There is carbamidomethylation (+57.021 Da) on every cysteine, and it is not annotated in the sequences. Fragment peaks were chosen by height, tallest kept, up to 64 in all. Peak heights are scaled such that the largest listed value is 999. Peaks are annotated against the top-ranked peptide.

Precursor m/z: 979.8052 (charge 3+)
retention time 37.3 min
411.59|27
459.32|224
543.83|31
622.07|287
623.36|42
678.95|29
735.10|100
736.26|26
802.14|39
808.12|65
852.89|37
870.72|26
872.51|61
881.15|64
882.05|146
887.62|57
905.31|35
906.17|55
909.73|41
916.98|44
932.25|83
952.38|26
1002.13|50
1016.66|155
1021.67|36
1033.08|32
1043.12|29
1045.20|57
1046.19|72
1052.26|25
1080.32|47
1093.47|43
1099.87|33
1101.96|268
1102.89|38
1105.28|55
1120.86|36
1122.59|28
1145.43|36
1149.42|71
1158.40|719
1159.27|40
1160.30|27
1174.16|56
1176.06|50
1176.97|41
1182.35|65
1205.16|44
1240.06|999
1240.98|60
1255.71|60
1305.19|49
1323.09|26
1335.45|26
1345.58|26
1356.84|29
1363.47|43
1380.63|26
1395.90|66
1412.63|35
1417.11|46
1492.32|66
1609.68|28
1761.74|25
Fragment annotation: y4 459.32, y5 622.07, y6 735.10, y8 905.31, y10 1105.28, b16^2 881.15, b19^2 1016.66, b20^2 1045.20, b21^2 1101.96, b22^2 1158.40, b23^2 1240.06, b25^2 1345.58, b26^2 1395.90, b9-H2O or y25^3 932.25, y6 M+1 736.26
Best hit: AAADVFM(ox)MPHDQVGQM(ox)AEAGLLYPNTK
ID confidence: weak, 50%
Other candidates: AAADVFMM(ox)PHDQVGQM(ox)AEAGLLYPNTK - very weak, 35%; AAADVFM(ox)M(ox)PHDQVGQMAEAGLLYPNTK - very weak, 5%
Positional isomers that this scan does not fully resolve.
Protein match: Carbohydrate ABC transporter substrate-binding protein (CUT1 family) (C8U37_104100, A0A2T5INT0)
Residues: 98-124
Organism: Trichococcus patagoniensis

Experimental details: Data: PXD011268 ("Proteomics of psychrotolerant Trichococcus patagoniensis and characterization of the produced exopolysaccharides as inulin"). Origin (species): Trichococcus patagoniensis. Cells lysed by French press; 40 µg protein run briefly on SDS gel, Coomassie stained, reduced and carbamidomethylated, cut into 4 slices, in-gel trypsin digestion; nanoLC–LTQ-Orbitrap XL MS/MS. The protease used was trypsin. Fragmentation | CID. Low-resolution MS/MS; allow 0.5 m/z on fragment masses.